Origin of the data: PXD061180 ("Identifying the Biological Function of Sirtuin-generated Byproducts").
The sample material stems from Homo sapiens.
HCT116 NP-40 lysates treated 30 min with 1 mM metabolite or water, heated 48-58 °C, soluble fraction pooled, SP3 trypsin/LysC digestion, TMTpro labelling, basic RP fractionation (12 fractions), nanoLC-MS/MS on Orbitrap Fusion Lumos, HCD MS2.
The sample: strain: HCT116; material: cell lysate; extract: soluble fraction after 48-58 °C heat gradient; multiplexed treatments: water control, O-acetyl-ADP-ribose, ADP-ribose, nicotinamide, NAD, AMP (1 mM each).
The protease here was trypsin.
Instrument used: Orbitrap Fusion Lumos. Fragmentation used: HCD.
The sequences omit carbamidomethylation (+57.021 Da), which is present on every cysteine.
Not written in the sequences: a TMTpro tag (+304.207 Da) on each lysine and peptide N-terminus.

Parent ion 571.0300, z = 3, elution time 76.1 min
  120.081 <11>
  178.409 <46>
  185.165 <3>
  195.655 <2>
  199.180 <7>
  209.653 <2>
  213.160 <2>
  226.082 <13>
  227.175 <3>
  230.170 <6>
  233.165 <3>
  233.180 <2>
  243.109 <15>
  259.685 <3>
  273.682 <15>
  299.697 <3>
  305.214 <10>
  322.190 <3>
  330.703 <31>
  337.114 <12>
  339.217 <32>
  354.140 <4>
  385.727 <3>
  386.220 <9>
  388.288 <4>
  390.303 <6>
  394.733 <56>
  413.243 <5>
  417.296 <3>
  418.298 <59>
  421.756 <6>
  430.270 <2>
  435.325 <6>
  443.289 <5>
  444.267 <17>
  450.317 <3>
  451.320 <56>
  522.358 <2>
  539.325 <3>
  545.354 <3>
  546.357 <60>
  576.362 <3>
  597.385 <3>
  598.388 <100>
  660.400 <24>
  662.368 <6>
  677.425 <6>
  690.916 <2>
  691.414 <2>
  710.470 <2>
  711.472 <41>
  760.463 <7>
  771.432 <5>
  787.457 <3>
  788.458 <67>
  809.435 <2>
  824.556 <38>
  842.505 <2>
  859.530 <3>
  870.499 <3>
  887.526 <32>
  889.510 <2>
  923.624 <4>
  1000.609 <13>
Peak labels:
120.081: imm. F
185.165: int VL-CO
199.180: int LL-CO
213.160: int VL
227.175: int LL
243.109: int QN
299.697: y_2(2+)
305.214: cleaved tag
390.303: a_1
418.298: b_1
451.320: y_1
546.357: b_2
598.388: y_2
660.400: b_3
711.472: y_3
760.463: a_4
771.432: b_4-NH3
788.458: b_4
824.556: y_4
859.530: a_5
870.499: b_5-NH3
887.526: b_5
923.624: y_5
1000.609: b_6
Candidate sequences:
1. LQNQVLLFK [high, 99%]
Mods: only the fixed ones; Formula: C68[13C]14H137N15[15N]4O19; Mass error: -0.4 ppm; Matched intensity: 63%; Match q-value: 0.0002; Neutral mass: 1710.068 Da